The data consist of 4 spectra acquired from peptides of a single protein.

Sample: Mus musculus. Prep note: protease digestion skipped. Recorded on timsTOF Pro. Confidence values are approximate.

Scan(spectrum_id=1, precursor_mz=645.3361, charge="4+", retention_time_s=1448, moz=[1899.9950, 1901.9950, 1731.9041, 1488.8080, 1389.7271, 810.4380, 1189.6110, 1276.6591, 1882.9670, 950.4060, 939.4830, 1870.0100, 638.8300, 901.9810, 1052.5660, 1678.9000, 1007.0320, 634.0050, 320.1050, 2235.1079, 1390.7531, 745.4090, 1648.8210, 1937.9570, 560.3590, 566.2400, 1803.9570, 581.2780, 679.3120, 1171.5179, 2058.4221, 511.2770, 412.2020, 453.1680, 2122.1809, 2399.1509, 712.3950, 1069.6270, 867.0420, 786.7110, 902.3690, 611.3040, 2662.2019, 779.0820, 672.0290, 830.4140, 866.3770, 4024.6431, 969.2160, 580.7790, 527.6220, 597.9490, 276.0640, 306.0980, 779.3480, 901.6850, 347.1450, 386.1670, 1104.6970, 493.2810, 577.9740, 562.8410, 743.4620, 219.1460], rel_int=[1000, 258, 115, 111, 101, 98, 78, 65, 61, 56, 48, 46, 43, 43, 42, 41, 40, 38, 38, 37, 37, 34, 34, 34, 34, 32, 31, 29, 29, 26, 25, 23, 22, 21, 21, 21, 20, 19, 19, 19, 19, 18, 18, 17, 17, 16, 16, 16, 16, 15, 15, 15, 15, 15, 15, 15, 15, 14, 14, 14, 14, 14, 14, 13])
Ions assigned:
219.1460: a2
320.1050: int(CCL)
453.1680: b4
560.3590: y4
566.2400: b5
577.9740: y14+++
634.0050: y16+++
638.8300: y10++
810.4380: y6
901.9810: y15++
939.4830: y7
1007.0320: y17++
1052.5660: y8
1189.6110: y9
1276.6591: y10
1389.7271: y11
1488.8080: y12
1731.9041: y14
1882.9670: y16-NH3
1899.9950: y16
Putative peptide: FVCCLLPAGWVLSHLESYKKRE
Estimated probability: 99%
Alternative assignments: none

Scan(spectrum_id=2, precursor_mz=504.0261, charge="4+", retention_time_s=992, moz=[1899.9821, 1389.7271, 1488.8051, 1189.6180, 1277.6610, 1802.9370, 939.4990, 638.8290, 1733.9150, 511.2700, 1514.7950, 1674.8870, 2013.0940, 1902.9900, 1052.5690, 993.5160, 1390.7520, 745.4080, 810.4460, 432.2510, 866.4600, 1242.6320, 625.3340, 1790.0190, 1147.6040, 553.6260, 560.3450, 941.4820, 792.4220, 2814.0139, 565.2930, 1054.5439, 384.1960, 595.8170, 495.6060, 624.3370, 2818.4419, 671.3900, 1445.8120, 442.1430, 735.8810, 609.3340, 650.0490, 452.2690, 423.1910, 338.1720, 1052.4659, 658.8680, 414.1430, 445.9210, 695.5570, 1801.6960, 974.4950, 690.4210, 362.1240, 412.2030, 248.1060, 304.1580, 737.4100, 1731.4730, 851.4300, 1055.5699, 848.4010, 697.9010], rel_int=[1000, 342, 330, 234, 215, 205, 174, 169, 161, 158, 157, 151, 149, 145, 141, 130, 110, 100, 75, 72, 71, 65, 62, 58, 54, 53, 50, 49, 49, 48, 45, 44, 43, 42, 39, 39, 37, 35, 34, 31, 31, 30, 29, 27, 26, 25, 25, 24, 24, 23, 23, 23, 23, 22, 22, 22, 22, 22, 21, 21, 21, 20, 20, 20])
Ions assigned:
304.1580: y2
432.2510: y3
560.3450: y4
624.3370: b6
638.8290: y10++
792.4220: y6-H2O
810.4460: y6
866.4600: y14++
941.4820: y16-H2O++
1052.5690: y8
1189.6180: y9
1389.7271: y11
1488.8051: y12
1674.8870: y13
1802.9370: y15
1899.9821: y16
Putative peptide: LPAGWVLSHLESYKKRE
Estimated probability: 99%
Alternative assignments: none

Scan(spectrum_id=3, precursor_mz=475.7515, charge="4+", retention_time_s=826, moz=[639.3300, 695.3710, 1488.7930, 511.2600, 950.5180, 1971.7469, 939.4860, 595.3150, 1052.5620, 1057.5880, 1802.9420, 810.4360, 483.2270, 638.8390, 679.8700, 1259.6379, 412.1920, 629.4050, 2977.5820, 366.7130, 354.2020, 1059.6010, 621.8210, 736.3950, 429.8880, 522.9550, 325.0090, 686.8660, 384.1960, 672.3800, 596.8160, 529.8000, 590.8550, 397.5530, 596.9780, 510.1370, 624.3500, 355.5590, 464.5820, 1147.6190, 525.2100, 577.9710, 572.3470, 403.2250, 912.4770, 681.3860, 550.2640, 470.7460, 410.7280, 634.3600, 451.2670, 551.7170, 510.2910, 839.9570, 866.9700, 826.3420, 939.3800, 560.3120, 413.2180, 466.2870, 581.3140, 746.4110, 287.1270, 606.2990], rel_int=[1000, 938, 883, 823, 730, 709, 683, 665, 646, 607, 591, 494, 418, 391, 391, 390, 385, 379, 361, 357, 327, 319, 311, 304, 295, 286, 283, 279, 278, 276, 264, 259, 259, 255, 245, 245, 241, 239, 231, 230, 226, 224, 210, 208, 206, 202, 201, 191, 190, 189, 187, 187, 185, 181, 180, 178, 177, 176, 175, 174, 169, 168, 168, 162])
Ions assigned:
287.1270: y2-NH3
384.1960: a4
412.1920: b4
511.2600: b5
577.9710: y14+++
595.3150: y9++
624.3500: b6
638.8390: y10++
686.8660: y11-NH3++
695.3710: y11++
736.3950: y12-NH3++
810.4360: y6
939.4860: y7
1052.5620: y8
1259.6379: y10-NH3
1488.7930: y12
1802.9420: y15
Putative peptide: PAGWVLSHLESYKKRE
Estimated probability: 90%
Alternative assignments: none

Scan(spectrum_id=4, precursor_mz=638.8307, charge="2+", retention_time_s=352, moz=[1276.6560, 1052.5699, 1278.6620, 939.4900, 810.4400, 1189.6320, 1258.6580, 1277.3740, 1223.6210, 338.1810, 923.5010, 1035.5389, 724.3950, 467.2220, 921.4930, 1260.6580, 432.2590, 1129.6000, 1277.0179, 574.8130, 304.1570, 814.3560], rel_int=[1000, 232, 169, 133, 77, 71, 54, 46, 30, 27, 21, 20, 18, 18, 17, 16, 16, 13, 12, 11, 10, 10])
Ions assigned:
304.1570: y2
338.1810: b3
432.2590: y3
467.2220: b4
810.4400: y6
921.4930: y7-H2O
939.4900: y7
1035.5389: y8-NH3
1052.5699: y8
1129.6000: b9
1189.6320: y9
1276.6560: prec
Putative peptide: SHLESYKKRE
Estimated probability: 99%
Alternative assignments: none

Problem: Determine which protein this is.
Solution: Cytochrome c oxidase subunit 8A, mitochondrial (Cox8a, Q64445).

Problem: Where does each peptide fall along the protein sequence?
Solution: FVCCLLPAGWVLSHLESYKKRE (48-69), LPAGWVLSHLESYKKRE (53-69), PAGWVLSHLESYKKRE (54-69), SHLESYKKRE (60-69).

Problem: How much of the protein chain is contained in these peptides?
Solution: Covered: 22 of 69 residues = 32%.